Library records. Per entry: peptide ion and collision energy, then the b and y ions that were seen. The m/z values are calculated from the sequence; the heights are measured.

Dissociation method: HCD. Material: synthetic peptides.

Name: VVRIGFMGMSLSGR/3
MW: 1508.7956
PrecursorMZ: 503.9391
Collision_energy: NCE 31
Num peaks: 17
175.119 13 y1+
232.140 8 y2+
260.148 2 y5++
319.172 48 y3+
432.257 28 y4+
519.289 100 y5+
525.351 4 b5+
650.329 19 y6+
656.337 10 y12++
672.419 51 b6+
705.871 10 y13++
707.350 54 y7+
803.460 17 b7+
838.391 2 y8+
860.481 68 b8+
991.522 11 b9+
1078.554 3 b10+

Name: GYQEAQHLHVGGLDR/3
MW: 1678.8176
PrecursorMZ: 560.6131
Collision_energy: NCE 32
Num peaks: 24
175.119 39 y1+
221.092 33 b2+
290.146 2 y2+
308.674 1 y6++
349.151 11 b3+
377.204 18 y7++
403.230 2 y3+
433.746 7 y8++
460.251 12 y4+
478.193 5 b4+
502.275 50 y9++
517.273 100 y5+
532.749 7 b9++
566.305 9 y10++
601.823 59 y11++
616.341 62 y6+
666.344 80 y12++
730.374 35 y13++
753.400 92 y7+
866.484 45 y8+
927.432 5 b8+
1003.543 22 y9+
1131.602 2 y10+
1202.639 2 y11+

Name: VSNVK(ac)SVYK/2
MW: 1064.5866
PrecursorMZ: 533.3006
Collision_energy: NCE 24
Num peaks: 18
147.113 11 y1+
187.108 45 b2+
301.151 28 b3+
310.176 17 y2+
383.229 2 y6++
400.219 18 b4+
409.245 5 y3+
440.250 36 y7++
483.766 30 y8++
496.277 31 y4+
570.325 8 b5+
657.357 2 b6+
666.382 99 y5+
756.425 2 b7+
765.451 40 y6+
879.493 100 y7+
919.488 3 b8+
966.525 86 y8+

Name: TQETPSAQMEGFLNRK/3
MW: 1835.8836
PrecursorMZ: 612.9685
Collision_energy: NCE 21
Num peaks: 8
230.114 32 b2+
359.156 7 b3+
460.204 5 b4+
689.351 32 y12++
734.431 1 y6+
739.875 26 y13++
804.396 100 y14++
868.425 1 y15++

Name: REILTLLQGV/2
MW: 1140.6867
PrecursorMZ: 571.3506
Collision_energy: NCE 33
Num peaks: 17
118.086 10 y1+
175.108 18 y2+
303.166 9 y3+
307.187 1 b5++
363.729 2 b6++
399.235 4 b3+
416.250 2 y4+
420.271 2 b7++
512.319 8 b4+
512.811 5 b9++
613.367 30 b5+
726.451 100 b6+
743.466 3 y7+
839.535 63 b7+
856.550 2 y8+
967.594 26 b8+
1024.615 8 b9+

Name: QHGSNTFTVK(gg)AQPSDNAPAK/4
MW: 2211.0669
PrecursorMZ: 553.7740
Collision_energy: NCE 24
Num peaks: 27
147.113 3 y1+
266.125 3 b2+
313.138 8 b6++
315.203 12 y3+
386.240 2 y4+
386.672 4 b7++
400.201 59 y8++
429.214 3 b11+++
437.196 4 b8++
500.283 8 y5+
524.221 6 b5+
607.799 2 b10++
615.310 17 y6+
620.818 26 y11++
625.269 42 b6+
670.352 23 y12++
689.328 4 b19+++
702.342 15 y7+
707.347 7 b12++
720.876 61 y13++
772.337 9 b7+
794.410 9 y14++
799.394 100 y8+
873.385 5 b8+
927.453 5 y9+
972.453 9 b9+
998.490 12 y10+

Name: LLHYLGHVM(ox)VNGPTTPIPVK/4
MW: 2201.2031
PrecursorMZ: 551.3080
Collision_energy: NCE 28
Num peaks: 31
147.113 23 y1+
227.175 9 b2+
246.181 4 y2+
277.189 33 y5++
327.713 6 y6++
343.234 100 y3+
364.234 22 b3+
417.735 8 b7++
426.763 2 y8++
431.897 2 b11+++
450.904 7 b12+++
456.318 8 y4+
467.269 7 b8++
516.938 2 b14+++
527.298 6 b4+
540.787 14 b9++
550.620 6 b15+++
553.371 95 y5+
590.321 7 b10++
640.382 3 b5+
647.342 24 b11++
654.419 19 y6+
675.853 64 b12++
724.379 2 b13++
755.466 13 y7+
774.903 4 b14++
834.462 6 b7+
933.531 4 b8+
1080.566 2 b9+
1179.634 2 b10+
1293.677 1 b11+

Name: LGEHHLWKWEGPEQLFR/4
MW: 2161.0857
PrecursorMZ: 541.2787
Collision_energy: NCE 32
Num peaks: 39
171.113 13 b2+
175.119 34 y1+
218.139 2 y3++
287.640 6 b5++
322.187 65 y2+
344.182 7 b6++
395.216 26 y6++
423.727 9 y7++
435.271 100 y3+
437.214 15 b4+
458.563 4 b11+++
490.914 16 b12+++
530.281 4 y12+++
533.928 19 b13+++
563.330 97 y4+
574.273 43 b5+
575.967 5 y13+++
576.615 8 b14+++
581.288 5 y9++
594.309 10 b9++
621.653 16 y14+++
645.336 11 y10++
658.830 9 b10++
664.667 5 y15+++
683.674 79 y16+++
687.357 65 b6+
692.373 43 y5+
735.867 5 b12++
738.375 13 y11++
789.425 21 y6+
794.917 6 y12++
800.389 21 b13++
846.447 53 y7+
863.447 13 y13++
864.418 14 b14++
873.437 19 b7+
975.489 17 y8+
1001.532 4 b8+
1161.569 15 y9+

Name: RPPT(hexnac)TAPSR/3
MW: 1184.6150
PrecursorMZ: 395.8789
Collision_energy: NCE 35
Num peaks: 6
175.119 100 y1+
254.161 41 b2+
359.204 91 y3+
430.241 15 y4+
531.289 14 y5+
827.426 36 b6+